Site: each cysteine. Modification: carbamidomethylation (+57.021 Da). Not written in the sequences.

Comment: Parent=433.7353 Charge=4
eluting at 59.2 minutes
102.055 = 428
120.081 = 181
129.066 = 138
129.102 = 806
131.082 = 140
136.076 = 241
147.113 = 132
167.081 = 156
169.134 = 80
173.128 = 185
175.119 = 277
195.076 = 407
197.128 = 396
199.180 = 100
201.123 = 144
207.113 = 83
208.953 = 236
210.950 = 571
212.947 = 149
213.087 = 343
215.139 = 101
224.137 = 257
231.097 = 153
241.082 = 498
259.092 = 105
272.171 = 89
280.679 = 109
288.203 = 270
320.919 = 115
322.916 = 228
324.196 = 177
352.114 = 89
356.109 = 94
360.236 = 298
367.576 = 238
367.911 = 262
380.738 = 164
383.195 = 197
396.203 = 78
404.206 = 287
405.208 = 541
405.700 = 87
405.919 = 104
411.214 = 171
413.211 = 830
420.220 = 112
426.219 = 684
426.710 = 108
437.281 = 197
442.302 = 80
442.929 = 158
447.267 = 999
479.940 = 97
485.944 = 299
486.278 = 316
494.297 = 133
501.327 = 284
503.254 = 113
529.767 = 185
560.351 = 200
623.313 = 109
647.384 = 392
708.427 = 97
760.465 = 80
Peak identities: 175.119 is y1 +R, 360.236 is y3 +GK, 447.267 is y4 +S, 224.137 is y4++, 560.351 is y5 +I, 280.679 is y5++, 647.384 is y6 +S, 324.196 is y6++, 760.465 is y7 +L, 380.738 is y7++, 437.281 is y8++ +L, 501.327 is y9++ +K, 367.576 is y10+++ +V, 405.919 is y11+++ +D, 259.092 is b2 +EE, 241.082 is b2-H2O, 102.055 is a1, 231.097 is a2, 442.302 is int(KLLS), 367.911 is y10+++ isotope
Top candidate: EEEEDVKLLSISGKR (prob. 0.99)
Elemental formula: C73H126N20O28
Calculated monoisotopic mass: 1730.9050 Da
Precursor mass error: +4.1 ppm
Taxon: Homo sapiens

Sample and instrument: The sample originates from Homo sapiens. The sample: strain: K562; material: nuclear fraction; extract: total protein; method: nanoLC-MS/MS Q Exactive Plus, data-dependent. Peptides were fragmented with HCD.